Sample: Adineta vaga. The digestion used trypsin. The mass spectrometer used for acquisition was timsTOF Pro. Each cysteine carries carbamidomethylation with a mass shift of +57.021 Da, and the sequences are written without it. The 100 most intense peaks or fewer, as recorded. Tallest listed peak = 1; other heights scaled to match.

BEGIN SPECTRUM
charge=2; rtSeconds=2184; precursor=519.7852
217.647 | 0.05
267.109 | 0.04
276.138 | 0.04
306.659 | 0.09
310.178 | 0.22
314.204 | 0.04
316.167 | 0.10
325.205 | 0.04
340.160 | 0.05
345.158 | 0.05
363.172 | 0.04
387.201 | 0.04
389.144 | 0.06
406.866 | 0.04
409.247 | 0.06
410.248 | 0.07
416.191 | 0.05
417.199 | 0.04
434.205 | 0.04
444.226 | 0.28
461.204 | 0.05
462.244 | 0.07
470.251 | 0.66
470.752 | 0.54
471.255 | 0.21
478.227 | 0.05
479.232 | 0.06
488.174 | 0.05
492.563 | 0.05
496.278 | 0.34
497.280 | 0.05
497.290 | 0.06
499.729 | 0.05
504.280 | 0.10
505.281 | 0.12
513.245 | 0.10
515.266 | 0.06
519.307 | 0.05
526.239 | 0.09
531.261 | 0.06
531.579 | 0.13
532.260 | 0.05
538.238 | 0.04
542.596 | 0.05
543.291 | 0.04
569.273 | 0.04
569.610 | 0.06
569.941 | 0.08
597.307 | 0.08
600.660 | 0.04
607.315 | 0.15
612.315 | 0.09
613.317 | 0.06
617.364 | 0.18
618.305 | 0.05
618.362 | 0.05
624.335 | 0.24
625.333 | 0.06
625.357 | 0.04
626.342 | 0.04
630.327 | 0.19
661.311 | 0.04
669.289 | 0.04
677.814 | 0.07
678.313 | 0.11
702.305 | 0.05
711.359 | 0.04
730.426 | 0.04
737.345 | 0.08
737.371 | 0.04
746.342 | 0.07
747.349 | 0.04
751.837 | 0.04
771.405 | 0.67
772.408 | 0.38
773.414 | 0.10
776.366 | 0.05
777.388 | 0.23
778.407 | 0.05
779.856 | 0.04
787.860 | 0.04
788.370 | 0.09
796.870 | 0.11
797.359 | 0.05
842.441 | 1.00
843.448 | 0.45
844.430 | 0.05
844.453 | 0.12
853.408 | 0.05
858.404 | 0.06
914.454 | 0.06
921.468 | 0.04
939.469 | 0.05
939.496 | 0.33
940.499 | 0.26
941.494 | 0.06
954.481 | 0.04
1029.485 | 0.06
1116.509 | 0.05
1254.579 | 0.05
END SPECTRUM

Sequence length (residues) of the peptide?
9 residues.

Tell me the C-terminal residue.
K, lysine.

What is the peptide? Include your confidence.
  VPAFQSVYK (0.99)

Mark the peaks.
y7 842.44; y6 771.41; y8^2 470.25; y8^2 13C 470.75; y7 13C 843.45; y6 13C 772.41; y4 496.28; y8 939.50; internal-PAFQ 444.23; y8 13C 940.50; y5 624.34; y2 310.18; y8^2 13C2 471.26; b6 630.33; y5-17 607.32; y7 13C2 844.45; internal-PAF 316.17; y6 13C2 773.41; b6-18 612.32; b6-18 13C 613.32; internal-PAFQS 531.26; y3 409.25; y4 13C 497.28; b5 543.29; internal-AFQS 434.21

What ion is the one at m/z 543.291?
Ion b5 is the peak at m/z 543.291: the first 5 residues (VPAFQ), charge 1+.

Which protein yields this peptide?
40S ribosomal protein S7 (EDS130_LOCUS14143, A0A814FSQ2, Adineta ricciae), residues 215 to 223 (not unique: other genes encoding it, 4).